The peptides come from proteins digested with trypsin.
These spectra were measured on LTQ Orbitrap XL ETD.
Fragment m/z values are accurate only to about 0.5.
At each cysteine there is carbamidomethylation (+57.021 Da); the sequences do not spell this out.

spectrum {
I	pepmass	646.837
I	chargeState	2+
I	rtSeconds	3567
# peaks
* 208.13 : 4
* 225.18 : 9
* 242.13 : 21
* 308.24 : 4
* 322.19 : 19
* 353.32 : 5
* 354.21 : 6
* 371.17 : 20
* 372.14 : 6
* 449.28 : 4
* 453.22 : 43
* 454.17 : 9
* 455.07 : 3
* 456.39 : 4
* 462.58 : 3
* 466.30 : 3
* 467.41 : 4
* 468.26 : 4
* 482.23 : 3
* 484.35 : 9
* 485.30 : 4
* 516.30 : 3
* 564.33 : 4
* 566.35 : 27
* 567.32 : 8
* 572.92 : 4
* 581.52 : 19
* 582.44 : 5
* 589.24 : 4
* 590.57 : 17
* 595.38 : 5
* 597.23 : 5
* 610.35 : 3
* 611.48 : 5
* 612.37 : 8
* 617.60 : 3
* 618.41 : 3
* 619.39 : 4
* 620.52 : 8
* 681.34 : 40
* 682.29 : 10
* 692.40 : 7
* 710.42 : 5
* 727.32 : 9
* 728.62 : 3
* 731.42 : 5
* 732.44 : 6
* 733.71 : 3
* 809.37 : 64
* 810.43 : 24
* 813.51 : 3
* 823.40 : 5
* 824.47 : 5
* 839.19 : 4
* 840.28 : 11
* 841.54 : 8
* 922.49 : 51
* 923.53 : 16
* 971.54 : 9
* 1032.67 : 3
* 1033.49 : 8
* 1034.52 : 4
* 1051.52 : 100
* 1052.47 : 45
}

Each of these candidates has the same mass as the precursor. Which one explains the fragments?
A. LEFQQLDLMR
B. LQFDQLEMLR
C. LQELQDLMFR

Which one? C, LQELQDLMFR.

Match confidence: 99%
Fragment ions:
  225.18 b_2-NH3
  242.13 b_2
  322.19 y_2
  353.32 b_3-H2O
  354.21 b_3-NH3
  371.17 b_3
  372.14 b_3 13C
  453.22 y_3
  454.17 y_3 13C
  466.30 b_4-H2O
  484.35 b_4
  485.30 b_4 13C
  566.35 y_4
  567.32 y_4 13C
  581.52 y_9-H2O 2+
  590.57 y_9 2+
  595.38 b_5-NH3
  612.37 b_5
  681.34 y_5
  682.29 y_5 13C
  710.42 b_6-NH3
  727.32 b_6
  809.37 y_6
  810.43 y_6 13C
  823.40 b_7-NH3
  922.49 y_7
  923.53 y_7 13C
  971.54 b_8
  1033.49 y_8-H2O
  1051.52 y_8
  1052.47 y_8 13C